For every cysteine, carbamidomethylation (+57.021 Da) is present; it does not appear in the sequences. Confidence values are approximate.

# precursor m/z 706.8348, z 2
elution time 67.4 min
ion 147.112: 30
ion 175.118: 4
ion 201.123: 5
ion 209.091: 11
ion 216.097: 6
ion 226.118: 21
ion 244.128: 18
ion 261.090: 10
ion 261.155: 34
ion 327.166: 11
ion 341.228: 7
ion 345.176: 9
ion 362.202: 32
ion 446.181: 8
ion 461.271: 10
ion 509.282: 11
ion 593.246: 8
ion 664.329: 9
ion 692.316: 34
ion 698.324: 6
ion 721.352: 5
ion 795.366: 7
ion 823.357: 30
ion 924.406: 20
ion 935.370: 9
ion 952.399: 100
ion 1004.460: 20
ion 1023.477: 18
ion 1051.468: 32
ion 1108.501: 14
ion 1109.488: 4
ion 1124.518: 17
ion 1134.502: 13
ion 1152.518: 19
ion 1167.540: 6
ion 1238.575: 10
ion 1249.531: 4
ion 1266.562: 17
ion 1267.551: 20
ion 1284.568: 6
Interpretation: RCEFVMEVTNK
Conf.: 99%
Next best: -
Modifications: only the fixed ones
Chemical formula: C59H97N17O19S2
Monoisotopic mass: 1411.6588 Da
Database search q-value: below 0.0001
Protein: UTP--glucose-1-phosphate uridylyltransferase (UGP2, Q16851)
Measured neutral mass: 1411.655 Da
Assigned peaks:
ion 147.112: 30 (y1)
ion 175.118: 4 (?)
ion 201.123: 5 (internal-VT)
ion 209.091: 11 (?)
ion 216.097: 6 (internal-TN)
ion 226.118: 21 (?)
ion 244.128: 18 (y2-NH3)
ion 261.090: 10 (internal-ME)
ion 261.155: 34 (y2)
ion 327.166: 11 (?)
ion 341.228: 7 (?)
ion 345.176: 9 (y3-NH3)
ion 362.202: 32 (y3)
ion 446.181: 8 (b3)
ion 461.271: 10 (y4)
ion 509.282: 11 (?)
ion 593.246: 8 (b4)
ion 664.329: 9 (?)
ion 692.316: 34 (b5)
ion 698.324: 6 (p-NH3++)
ion 721.352: 5 (y6)
ion 795.366: 7 (a6)
ion 823.357: 30 (b6)
ion 924.406: 20 (a7)
ion 935.370: 9 (b7-NH3)
ion 952.399: 100 (b7)
ion 1004.460: 20 (?)
ion 1023.477: 18 (a8)
ion 1051.468: 32 (b8)
ion 1108.501: 14 (?)
ion 1109.488: 4 (?)
ion 1124.518: 17 (a9)
ion 1134.502: 13 (b9-H2O)
ion 1152.518: 19 (b9)
ion 1167.540: 6 (?)
ion 1238.575: 10 (?)
ion 1249.531: 4 (b10-NH3)
ion 1266.562: 17 (b10)
ion 1267.551: 20 (?)
ion 1284.568: 6 (?)

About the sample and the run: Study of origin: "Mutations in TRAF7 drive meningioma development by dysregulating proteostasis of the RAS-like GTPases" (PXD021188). The specimen is from Homo sapiens. Sample details: material: primary meningeal cells; extract: tryptic digest, total proteome. The digest was prepared with trypsin. Spectrometer: Q Exactive HF.